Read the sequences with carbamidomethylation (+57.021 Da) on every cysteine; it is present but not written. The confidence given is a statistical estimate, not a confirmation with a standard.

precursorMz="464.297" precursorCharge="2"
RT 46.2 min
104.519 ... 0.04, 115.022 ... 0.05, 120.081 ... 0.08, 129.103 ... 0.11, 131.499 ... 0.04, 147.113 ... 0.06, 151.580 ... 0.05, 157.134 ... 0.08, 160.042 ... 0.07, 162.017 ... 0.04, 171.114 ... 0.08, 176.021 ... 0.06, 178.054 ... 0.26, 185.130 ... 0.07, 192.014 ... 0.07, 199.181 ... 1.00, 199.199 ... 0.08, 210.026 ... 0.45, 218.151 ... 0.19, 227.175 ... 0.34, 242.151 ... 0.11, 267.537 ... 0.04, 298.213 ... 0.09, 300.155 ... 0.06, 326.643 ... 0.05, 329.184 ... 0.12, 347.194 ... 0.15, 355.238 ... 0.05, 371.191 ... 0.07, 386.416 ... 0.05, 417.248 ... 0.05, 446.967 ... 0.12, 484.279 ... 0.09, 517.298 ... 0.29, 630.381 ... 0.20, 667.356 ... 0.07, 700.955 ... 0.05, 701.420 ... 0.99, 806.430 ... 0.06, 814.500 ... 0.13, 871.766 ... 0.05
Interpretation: LIALGLEAK (confidence 99%)
Monoisotopic mass: 926.5801 Da
Matched intensity: 68%
Measured neutral mass: 926.579 Da
Residues whose order the peaks leave open: G5-L6
Assignments:
104.519 ... 0.04 ?, 115.022 ... 0.05 ?, 120.081 ... 0.08 ?, 129.103 ... 0.11 y1-H2O, 131.499 ... 0.04 ?, 147.113 ... 0.06 y1, 151.580 ... 0.05 ?, 157.134 ... 0.08 int. IA-CO, 160.042 ... 0.07 ?, 162.017 ... 0.04 ?, 171.114 ... 0.08 int. LG, 176.021 ... 0.06 ?, 178.054 ... 0.26 ?, 185.130 ... 0.07 int. IA, 192.014 ... 0.07 ?, 199.181 ... 1.00 a2, 199.199 ... 0.08 ?, 210.026 ... 0.45 ?, 218.151 ... 0.19 y2, 227.175 ... 0.34 b2, 242.151 ... 0.11 int. ALG, 267.537 ... 0.04 ?, 298.213 ... 0.09 b3, 300.155 ... 0.06 int. GLE, 326.643 ... 0.05 ?, 329.184 ... 0.12 y3-H2O, 347.194 ... 0.15 y3, 355.238 ... 0.05 ?, 371.191 ... 0.07 int. GLEA, 386.416 ... 0.05 ?, 417.248 ... 0.05 ?, 446.967 ... 0.12 ?, 484.279 ... 0.09 ?, 517.298 ... 0.29 y5, 630.381 ... 0.20 y6, 667.356 ... 0.07 ?, 700.955 ... 0.05 ?, 701.420 ... 0.99 y7, 806.430 ... 0.06 ?, 814.500 ... 0.13 y8, 871.766 ... 0.05 ?

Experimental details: Proteolytic enzyme: trypsin. MS instrument: Q Exactive | fragmentation: HCD.